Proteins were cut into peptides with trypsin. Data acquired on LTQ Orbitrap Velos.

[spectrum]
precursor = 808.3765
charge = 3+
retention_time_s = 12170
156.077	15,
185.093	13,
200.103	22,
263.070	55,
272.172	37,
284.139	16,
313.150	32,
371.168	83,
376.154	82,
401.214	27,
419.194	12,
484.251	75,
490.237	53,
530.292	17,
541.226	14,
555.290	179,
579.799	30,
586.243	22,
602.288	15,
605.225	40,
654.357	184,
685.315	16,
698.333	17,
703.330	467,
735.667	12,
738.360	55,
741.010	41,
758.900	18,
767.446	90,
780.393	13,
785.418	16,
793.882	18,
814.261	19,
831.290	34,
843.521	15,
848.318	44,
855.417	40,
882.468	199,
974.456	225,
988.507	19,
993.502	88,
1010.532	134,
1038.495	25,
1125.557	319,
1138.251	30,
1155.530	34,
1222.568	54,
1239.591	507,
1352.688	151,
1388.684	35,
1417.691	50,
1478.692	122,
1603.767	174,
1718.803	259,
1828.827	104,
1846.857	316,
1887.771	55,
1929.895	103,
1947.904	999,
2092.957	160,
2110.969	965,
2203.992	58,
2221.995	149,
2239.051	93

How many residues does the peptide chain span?
It has 20 residues.

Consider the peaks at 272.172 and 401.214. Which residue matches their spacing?
The residue mass of glutamate (E) is 129.043, which matches the gap of 129.042.

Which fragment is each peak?
y2 at 272.17, y3 at 401.21, y7 at 855.42, y9^2+ at 579.80, y11 at 1388.68, y12^2+ at 738.36, y13 at 1603.77, y14 at 1718.80, y15 at 1846.86, y16 at 1947.90, y16^2+ at 974.46, y17 at 2110.97, y19^2+ at 1155.53, b2 at 185.09, b3 at 313.15, y13-NH3^2+ at 793.88, y16-H2O at 1929.90, y17-H2O at 2092.96, y18-NH3 at 2222.00, int(AQ) at 200.10

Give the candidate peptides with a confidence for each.
[Acetyl]-AAQYTQDQSTEFRPELDEPR
Conf.: 0.99
Not ruled out: none in contention

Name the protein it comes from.
Dehydrin (LOC112282923, A9U2L3), residues 2 to 21.